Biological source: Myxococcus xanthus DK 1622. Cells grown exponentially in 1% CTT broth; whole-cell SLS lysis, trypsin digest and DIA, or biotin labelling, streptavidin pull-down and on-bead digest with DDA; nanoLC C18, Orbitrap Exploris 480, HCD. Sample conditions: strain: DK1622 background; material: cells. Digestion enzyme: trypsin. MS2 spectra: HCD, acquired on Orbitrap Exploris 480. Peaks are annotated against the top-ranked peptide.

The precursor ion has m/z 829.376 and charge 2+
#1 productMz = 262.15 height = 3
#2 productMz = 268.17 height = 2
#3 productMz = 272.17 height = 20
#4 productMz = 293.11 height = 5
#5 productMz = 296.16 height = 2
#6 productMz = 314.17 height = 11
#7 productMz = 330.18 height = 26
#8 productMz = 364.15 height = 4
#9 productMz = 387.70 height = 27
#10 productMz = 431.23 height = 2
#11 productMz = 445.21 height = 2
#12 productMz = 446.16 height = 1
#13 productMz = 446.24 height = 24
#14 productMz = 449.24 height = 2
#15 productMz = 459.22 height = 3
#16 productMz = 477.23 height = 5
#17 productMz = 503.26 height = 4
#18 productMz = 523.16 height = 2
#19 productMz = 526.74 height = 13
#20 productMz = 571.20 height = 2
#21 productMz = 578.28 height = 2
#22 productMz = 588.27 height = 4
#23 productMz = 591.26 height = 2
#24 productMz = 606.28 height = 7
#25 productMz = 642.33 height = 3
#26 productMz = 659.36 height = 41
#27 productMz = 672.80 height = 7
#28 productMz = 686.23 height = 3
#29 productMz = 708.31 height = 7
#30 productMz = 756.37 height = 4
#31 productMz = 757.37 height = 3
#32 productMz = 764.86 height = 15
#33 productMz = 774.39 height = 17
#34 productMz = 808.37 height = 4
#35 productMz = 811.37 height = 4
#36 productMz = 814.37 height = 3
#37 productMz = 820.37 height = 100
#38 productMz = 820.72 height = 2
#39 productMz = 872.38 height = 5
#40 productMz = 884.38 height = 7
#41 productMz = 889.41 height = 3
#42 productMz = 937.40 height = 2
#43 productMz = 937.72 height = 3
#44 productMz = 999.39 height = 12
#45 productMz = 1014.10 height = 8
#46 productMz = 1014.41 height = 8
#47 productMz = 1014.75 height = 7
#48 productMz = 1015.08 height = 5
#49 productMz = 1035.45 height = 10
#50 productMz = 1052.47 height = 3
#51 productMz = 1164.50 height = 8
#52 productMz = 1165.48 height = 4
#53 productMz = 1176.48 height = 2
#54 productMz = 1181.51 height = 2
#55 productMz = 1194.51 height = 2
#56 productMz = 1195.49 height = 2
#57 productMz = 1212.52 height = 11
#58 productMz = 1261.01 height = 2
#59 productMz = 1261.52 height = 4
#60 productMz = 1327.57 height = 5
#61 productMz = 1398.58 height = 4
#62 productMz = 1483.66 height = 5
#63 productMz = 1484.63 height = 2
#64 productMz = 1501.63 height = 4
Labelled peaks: {"y2+": 262.15, "y4+": 446.24, "y6+": 659.36, "y7+": 774.39, "y7++": 387.70, "y8+": 889.41, "y8++": 445.21, "y9+": 1052.47, "y9++": 526.74, "y10+": 1181.51, "y10++": 591.26, "y11++": 672.80, "y12++": 708.31, "y13++": 764.86, "b3+": 314.17, "b4+": 477.23, "b5+": 606.28, "b7+": 884.38, "b8+": 999.39, "b10+": 1212.52, "y6-NH3+": 642.33, "y7-H2O+": 756.37, "y7-NH3+": 757.37, "y8-NH3+": 872.38, "y9-NH3+": 1035.45, "y10-NH3+": 1164.50, "y11-NH3+": 1327.57, "y12-NH3+": 1398.58, "b3-H2O+": 296.16, "b4-H2O+": 459.22, "b5-H2O+": 588.27, "b10-H2O+": 1194.51, "b10-NH3+": 1195.49, "a4+": 449.24, "a5+": 578.28, "precursor-H2O++": 820.37, "internal YE": 293.11, "internal AYE": 364.15, "internal EYDD": 523.16, "internal YEYD": 571.20}
Candidate: ELAYEYDDGRPSSR (prob. 99%)
PTMs: none
Molecular formula: C70H104N20O27
Intensity explained: 76%
Cleavages seen: 10 of 13
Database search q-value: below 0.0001
Organism: Myxococcus xanthus
Observed mass: 1656.737 Da